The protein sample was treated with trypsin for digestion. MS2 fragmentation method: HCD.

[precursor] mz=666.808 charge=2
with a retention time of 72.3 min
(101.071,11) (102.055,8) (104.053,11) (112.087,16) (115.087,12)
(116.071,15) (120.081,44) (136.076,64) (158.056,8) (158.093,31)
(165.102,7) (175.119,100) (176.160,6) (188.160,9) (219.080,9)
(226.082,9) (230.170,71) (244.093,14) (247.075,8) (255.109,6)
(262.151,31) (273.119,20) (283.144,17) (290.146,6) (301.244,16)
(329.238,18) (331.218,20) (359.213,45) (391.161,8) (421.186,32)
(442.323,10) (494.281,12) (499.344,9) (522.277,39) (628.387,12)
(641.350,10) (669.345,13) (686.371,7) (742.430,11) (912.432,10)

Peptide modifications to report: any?
Yes. Mods: a TMT 6/10/11-plex tag on the N-terminus.

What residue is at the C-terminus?
Arginine [R].

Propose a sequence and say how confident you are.
[TMT6plex]-EYFQDMDR (confidence 99%)

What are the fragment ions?
175.119 is y1, 290.146 is y2, 421.186 is y3, 359.213 is b1, 522.277 is b2, 669.345 is b3, 912.432 is b5, 158.093 is y1-NH3, 273.119 is y2-NH3, 331.218 is a1, 494.281 is a2, 641.350 is a3, 219.080 is int DM-CO, 244.093 is int QD, 247.075 is int DM, 391.161 is int FQD, 101.071 is imm Q, 102.055 is imm E, 104.053 is imm M, 112.087 is imm R-NH3, 120.081 is imm F, 136.076 is imm Y, 230.170 is intact tag

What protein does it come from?
DNA topoisomerase 2 (Top2, P15348), residues 606 to 613.

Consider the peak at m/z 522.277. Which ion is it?
The peak at m/z 522.277 is assigned to b2, which represents the first 2 residues (EY), charge 1+.

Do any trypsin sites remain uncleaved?
None present.

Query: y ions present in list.
y1, y2 and y3.